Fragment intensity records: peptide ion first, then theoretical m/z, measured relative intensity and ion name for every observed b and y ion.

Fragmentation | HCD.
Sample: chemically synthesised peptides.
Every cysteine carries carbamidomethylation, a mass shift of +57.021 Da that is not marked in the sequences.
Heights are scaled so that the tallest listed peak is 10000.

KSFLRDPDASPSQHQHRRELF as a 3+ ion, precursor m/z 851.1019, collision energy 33
• 747.4148	4614 b6
• 796.9056	10000 y13(2+)
• 902.9455	8462 y15(2+)
• 959.4945	3076 b8

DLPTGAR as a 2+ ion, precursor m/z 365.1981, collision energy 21
• 229.1183	900 b2
• 246.1561	100 y2
• 251.1426	10000 y5(2+)
• 303.1775	400 y3
• 404.2252	900 y4
• 501.2780	5801 y5

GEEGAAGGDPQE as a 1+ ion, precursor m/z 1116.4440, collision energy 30
• 187.0713	600 b2
• 276.1190	600 y2
• 316.1139	500 b3
• 373.1718	10000 y3
• 444.1725	900 b5
• 488.1987	700 y4
• 515.2096	900 b6
• 602.2416	600 y6
• 673.2787	700 y7
• 744.2795	1500 b9
• 969.3908	400 b11

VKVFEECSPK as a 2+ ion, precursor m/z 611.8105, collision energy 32
• 147.1128	200 y1
• 228.1707	3999 b2
• 244.1656	1600 y2
• 327.2391	2200 b3
• 331.1976	1100 y3
• 474.3075	200 b4
• 491.2282	1200 y4
• 562.2762	3401 y9(2+)
• 620.2708	1300 y5
• 749.3134	2000 y6
• 896.3818	7998 y7
• 979.4553	200 b8
• 995.4503	10000 y8
• 1123.5452	300 y9